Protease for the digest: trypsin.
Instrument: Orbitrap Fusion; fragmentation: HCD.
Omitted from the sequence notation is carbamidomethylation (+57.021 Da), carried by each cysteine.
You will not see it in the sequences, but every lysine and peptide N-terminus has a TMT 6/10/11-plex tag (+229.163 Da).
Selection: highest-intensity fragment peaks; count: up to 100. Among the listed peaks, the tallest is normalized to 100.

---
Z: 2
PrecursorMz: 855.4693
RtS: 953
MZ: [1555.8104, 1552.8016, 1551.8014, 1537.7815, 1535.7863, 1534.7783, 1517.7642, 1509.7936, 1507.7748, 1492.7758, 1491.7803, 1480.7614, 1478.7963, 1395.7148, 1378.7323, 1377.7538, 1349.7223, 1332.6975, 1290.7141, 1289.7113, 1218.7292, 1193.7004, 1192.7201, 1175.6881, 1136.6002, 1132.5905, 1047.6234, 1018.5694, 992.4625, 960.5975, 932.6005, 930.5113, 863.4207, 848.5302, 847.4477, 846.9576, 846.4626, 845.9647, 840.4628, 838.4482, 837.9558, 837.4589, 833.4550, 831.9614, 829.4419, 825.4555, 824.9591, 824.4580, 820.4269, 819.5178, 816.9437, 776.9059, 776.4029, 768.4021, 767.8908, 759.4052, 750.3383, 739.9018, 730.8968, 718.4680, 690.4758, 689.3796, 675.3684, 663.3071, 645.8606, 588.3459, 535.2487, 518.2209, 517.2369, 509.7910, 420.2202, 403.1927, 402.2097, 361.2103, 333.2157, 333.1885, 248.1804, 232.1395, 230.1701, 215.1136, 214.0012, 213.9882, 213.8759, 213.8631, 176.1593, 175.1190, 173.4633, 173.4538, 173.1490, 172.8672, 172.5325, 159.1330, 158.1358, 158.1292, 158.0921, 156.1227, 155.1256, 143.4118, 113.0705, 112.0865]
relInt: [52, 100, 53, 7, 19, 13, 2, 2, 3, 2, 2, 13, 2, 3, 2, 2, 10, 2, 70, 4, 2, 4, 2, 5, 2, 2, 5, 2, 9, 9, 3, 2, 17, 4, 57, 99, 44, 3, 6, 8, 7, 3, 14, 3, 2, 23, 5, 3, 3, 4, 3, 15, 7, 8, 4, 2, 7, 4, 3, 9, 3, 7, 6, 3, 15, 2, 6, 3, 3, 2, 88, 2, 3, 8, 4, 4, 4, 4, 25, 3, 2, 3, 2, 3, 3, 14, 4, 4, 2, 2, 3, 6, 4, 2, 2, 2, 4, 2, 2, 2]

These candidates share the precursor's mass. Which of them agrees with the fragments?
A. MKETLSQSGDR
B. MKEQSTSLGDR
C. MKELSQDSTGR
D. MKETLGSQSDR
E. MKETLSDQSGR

Choice C, MKELSQDSTGR.

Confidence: 0.99
Ion assignments:
* 175.1190 = y1 +R
* 232.1395 = y2 +G
* 333.1885 = y3 +T
* 420.2202 = y4 +S
* 535.2487 = y5 +D
* 663.3071 = y6 +Q
* 750.3383 = y7 +S
* 863.4207 = y8 +L
* 992.4625 = y9 +E
* 1349.7223 = y10 +K
* 675.3684 = y10^2
* 361.2103 = b1 +M
* 718.4680 = b2 +K
* 960.5975 = b4 +EL
* 1047.6234 = b5 +S
* 1175.6881 = b6 +Q
* 588.3459 = b6^2
* 1290.7141 = b7 +D
* 645.8606 = b7^2
* 1377.7538 = b8 +S
* 689.3796 = b8^2
* 1478.7963 = b9 +T
* 739.9018 = b9^2
* 768.4021 = b10^2 +G
* 158.0921 = y1-17
* 215.1136 = y2-17
* 402.2097 = y4-18
* 403.1927 = y4-17
* 517.2369 = y5-18
* 518.2209 = y5-17
* 1332.6975 = y10-17
* 730.8968 = b9-18^2
* 759.4052 = b10-18^2
* 333.2157 = a1
* 690.4758 = a2
* 819.5178 = a3
* 932.6005 = a4
* 846.4626 = precursor-18^2
* 846.9576 = precursor-17^2
* 112.0865 = imm. R-17
* 230.1701 = intact tag